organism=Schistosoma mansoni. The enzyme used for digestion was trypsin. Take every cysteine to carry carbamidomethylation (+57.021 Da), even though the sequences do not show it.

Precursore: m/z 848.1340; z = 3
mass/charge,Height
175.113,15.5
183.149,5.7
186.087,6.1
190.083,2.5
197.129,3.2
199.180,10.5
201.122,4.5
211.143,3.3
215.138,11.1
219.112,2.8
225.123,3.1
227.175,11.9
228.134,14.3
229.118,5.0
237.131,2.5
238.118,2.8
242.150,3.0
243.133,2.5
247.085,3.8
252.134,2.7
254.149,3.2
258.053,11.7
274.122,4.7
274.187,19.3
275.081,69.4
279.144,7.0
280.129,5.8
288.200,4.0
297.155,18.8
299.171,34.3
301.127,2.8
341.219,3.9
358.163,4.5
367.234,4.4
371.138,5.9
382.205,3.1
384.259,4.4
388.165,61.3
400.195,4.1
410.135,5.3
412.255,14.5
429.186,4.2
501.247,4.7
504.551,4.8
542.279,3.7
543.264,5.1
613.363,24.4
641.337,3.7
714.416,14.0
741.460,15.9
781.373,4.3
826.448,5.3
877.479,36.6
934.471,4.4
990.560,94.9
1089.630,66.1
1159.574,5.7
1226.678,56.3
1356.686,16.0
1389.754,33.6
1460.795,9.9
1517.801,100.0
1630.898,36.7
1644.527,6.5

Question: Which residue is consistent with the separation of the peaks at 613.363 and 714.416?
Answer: A residue mass of 101.048, that of threonine (T), matches the observed gap of 101.053.

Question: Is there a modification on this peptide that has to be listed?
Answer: No, none.

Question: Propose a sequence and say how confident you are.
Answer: NCLLLNAILGAYHVLYTPLEVR
Match probability: 0.99

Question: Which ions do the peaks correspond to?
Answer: 183.149 -> PL-CO internal | 186.087 -> NA internal | 199.180 -> LL-CO internal | 201.122 -> EV-CO internal | 211.143 -> PL internal | 215.138 -> LE-CO internal | 225.123 -> LE-H2O internal | 227.175 -> LL internal | 228.134 -> LN internal | 229.118 -> EV internal | 242.150 -> LGA internal | 243.133 -> LE internal | 247.085 -> a2 | 258.053 -> b2-NH3 | 274.122 -> CL internal | 274.187 -> y2 | 275.081 -> b2 | 299.171 -> LNA internal | 301.127 -> YH internal | 341.219 -> LLN internal | 371.138 -> b3-NH3 | 388.165 -> b3 | 400.195 -> YHV internal | 412.255 -> LLNA internal | 429.186 -> GAYH internal | 501.247 -> b4 | 613.363 -> y5 | 714.416 -> y6 | 877.479 -> y7 | 990.560 -> y8 | 1089.630 -> y9 | 1226.678 -> y10 | 1389.754 -> y11 | 1460.795 -> y12 | 1517.801 -> y13 | 1630.898 -> y14

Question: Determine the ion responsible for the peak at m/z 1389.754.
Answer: m/z 1389.754, ion y11, the last 11 residues (YHVLYTPLEVR), charge 1+.

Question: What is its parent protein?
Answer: Leucine aminopeptidase 1 (D6BNU4), residues 128 to 149 (not unique: other genes encoding it, 2).

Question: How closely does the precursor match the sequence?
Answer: That is an error of +1.0 ppm, since the calculated m/z is 848.1332.

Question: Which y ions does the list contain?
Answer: y2, y5, y6, y7, y8, y9, y10, y11, y12, y13 and y14.